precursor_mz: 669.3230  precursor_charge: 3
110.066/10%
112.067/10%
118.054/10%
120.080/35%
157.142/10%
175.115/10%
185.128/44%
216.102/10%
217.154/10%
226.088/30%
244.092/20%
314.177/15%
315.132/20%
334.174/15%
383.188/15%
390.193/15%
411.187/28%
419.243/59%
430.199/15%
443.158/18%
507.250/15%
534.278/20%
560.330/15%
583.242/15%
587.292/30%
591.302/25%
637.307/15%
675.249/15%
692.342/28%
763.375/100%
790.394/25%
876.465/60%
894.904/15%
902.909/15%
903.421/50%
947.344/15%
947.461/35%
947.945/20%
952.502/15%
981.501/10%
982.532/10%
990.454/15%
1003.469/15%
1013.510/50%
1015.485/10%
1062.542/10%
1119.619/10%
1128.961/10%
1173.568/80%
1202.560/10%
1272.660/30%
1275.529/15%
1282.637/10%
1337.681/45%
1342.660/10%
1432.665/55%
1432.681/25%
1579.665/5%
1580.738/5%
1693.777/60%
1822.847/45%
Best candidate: LAKNFC(cam)VC(cam)HLATGDMLR (0.90)
Formula: C85H140N26O24S3
Error: -11.2 ppm
Backbone bonds with an ion: 14 of 16
Stretches of unproven order: L1-A2, M15-L16
Annotated peaks:
110.066/10% ?
112.067/10% ?
118.054/10% ?
120.080/35% F immonium
157.142/10% ?
175.115/10% y1
185.128/44% b2
216.102/10% ?
217.154/10% ?
226.088/30% ?
244.092/20% ?
314.177/15% ?
315.132/20% ?
334.174/15% ?
383.188/15% ?
390.193/15% ?
411.187/28% int. C(cam)HL
419.243/59% y3
430.199/15% ?
443.158/18% ?
507.250/15% y9++
534.278/20% y4
560.330/15% ?
583.242/15% ?
587.292/30% y10++
591.302/25% y5
637.307/15% ?
675.249/15% ?
692.342/28% y6
763.375/100% y7
790.394/25% y13++
876.465/60% y8
894.904/15% ?
902.909/15% y15-NH3++
903.421/50% ?
947.344/15% ?
947.461/35% ?
947.945/20% ?
952.502/15% ?
981.501/10% ?
982.532/10% ?
990.454/15% ?
1003.469/15% ?
1013.510/50% y9
1015.485/10% ?
1062.542/10% ?
1119.619/10% ?
1128.961/10% ?
1173.568/80% y10
1202.560/10% ?
1272.660/30% y11
1275.529/15% ?
1282.637/10% ?
1337.681/45% ?
1342.660/10% ?
1432.665/55% y12
1432.681/25% ?
1579.665/5% y13
1580.738/5% ?
1693.777/60% y14
1822.847/45% ?

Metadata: Protease: trypsin.